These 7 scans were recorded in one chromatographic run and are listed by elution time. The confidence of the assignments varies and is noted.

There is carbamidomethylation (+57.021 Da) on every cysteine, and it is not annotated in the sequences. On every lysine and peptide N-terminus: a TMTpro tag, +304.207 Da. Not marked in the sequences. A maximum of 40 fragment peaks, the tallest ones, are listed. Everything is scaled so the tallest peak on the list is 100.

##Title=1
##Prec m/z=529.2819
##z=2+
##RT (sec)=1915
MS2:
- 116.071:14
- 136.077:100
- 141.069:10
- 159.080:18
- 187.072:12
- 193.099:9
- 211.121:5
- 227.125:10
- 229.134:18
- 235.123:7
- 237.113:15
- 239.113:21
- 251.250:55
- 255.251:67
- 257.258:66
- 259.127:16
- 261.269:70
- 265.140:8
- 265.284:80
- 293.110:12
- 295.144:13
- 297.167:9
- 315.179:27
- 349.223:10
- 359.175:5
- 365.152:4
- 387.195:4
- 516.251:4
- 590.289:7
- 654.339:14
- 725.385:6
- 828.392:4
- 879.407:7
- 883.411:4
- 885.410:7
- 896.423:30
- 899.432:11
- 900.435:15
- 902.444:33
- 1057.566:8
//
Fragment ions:
* 590.289 = y_6
* 654.339 = b_3
* 725.385 = b_4
* 315.179 = y_3-18
* 387.195 = y_4-17
* 516.251 = y_5-17
* 1057.566 = precursor
* 136.077 = immonium Y
Top candidate: YGEAASR [strong, 95%]

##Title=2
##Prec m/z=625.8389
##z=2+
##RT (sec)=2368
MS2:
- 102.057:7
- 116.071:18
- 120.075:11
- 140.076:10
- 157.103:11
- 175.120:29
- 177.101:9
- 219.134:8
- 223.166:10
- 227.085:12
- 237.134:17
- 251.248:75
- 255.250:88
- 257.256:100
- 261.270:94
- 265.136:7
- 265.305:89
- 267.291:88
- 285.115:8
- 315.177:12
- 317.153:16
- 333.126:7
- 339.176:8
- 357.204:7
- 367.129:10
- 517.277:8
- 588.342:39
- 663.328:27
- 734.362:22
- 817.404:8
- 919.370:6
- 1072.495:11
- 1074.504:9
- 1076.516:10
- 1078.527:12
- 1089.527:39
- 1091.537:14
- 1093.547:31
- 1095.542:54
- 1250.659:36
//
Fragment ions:
* 175.120 = y_1
* 588.342 = y_5
* 817.404 = y_7
* 663.328 = b_3
* 734.362 = b_4
* 1250.659 = precursor
Top candidate: ENDAIQTR [strong, 90%]

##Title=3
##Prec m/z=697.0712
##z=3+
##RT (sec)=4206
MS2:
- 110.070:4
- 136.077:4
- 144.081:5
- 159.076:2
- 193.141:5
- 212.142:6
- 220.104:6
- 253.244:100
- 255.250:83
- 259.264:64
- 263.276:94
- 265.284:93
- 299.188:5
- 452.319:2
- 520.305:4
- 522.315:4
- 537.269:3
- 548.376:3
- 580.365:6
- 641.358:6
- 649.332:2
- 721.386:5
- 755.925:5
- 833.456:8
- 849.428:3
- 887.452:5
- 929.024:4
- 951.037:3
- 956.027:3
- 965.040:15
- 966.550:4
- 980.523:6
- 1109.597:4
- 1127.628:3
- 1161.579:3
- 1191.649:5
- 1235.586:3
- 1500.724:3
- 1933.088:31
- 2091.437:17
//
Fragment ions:
* 580.365 = y_2
* 520.305 = b_3
* 849.428 = b_6
* 641.358 = b_7^2
Top candidate: GSAEAEKVEEK [strong, 90%]

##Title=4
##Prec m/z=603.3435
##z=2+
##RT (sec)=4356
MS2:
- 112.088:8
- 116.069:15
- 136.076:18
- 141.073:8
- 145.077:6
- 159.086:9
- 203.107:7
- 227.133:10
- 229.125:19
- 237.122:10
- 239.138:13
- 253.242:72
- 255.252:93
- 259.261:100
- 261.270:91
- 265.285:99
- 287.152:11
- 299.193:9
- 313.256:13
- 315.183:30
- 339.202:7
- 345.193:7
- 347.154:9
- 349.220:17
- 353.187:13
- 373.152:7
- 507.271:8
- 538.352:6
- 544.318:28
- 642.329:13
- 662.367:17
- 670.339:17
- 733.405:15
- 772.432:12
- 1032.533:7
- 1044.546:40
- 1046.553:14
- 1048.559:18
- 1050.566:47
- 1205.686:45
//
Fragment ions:
* 544.318 = y_5
* 772.432 = y_7
* 662.367 = b_3
* 733.405 = b_4
* 642.329 = y_6-17
* 1205.686 = precursor
* 112.088 = immonium R-17
Top candidate: ELDALQGR [strong, 90%]

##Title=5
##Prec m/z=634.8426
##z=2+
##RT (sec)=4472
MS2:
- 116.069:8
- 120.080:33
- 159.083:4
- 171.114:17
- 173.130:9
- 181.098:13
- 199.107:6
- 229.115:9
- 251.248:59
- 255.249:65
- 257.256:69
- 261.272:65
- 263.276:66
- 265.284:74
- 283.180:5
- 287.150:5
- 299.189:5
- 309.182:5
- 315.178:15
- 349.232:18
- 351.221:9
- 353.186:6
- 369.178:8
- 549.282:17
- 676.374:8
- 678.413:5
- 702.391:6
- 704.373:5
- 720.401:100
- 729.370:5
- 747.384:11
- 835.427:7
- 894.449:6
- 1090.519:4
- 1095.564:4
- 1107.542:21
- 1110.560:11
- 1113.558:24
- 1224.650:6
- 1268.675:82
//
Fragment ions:
* 720.401 = y_6
* 835.427 = y_7
* 549.282 = b_2
* 747.384 = b_4
* 894.449 = b_5
* 702.391 = y_6-18
* 729.370 = b_4-18
* 1268.675 = precursor
* 120.080 = immonium F
Top candidate: EDPTFTVR [very strong, 98%]

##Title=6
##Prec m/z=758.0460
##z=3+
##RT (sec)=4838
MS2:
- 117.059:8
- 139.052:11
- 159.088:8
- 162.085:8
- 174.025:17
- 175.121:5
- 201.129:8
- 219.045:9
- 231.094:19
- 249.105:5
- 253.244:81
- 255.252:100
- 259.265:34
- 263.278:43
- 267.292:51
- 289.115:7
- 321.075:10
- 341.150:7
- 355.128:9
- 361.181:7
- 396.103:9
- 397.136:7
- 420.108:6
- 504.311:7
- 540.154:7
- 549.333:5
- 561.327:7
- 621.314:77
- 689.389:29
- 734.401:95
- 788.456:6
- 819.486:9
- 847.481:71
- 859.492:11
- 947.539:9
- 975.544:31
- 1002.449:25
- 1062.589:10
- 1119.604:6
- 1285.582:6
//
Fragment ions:
* 175.121 = y_1
* 1002.449 = y_8
* 1285.582 = y_10
* 504.311 = b_3
* 561.327 = b_4
* 689.389 = b_5
* 788.456 = b_6
* 859.492 = b_7
Top candidate: AGAGQVAQPWPQESEEQR [strong, 90%]

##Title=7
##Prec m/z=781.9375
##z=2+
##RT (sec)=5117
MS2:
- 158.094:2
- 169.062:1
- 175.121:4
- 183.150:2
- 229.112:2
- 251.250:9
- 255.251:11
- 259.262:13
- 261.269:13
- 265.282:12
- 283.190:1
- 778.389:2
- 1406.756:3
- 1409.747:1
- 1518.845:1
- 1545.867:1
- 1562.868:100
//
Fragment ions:
* 175.121 = y_1
* 778.389 = b_5
* 158.094 = y_1-17
* 1562.868 = precursor
Top candidate: EEGSALSTPIVR [weak, 60%]

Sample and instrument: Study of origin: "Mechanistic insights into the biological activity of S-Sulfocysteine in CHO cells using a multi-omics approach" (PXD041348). Source organism: Cricetulus griseus. Digest: trypsin. For these measurements the instrument was timsTOF Pro.